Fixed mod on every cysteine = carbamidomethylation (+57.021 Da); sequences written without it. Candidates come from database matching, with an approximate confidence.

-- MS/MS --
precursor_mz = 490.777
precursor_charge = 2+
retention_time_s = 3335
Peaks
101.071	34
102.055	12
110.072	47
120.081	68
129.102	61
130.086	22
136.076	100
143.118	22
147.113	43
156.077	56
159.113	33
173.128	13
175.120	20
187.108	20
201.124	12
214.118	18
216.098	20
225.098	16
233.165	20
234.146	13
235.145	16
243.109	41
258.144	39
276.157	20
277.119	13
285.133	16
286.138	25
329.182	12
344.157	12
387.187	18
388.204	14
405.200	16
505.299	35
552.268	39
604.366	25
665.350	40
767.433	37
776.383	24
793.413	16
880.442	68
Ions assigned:
ion	m/z
Imm-Y	136.076
y1-H2O+	129.102
y1+	147.113
int. VGT	258.144
y7+	767.433
y5+	505.299
y6+	604.366
y1-NH3+	130.086
b3+	214.118
y2+	234.146
Candidates, best first:
  GGVYVGTLSK	secure, 99%
Chemical formula: C44H73N11O14; Intensity explained: 33%; Bonds covered: 5 of 9; Neutral mass: 979.539 Da; Cleavage: one end was not made by the enzyme; Order taken from the database: G1-V3, G6-L8

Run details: The proteins had been digested by trypsin. How were the ions fragmented? By HCD.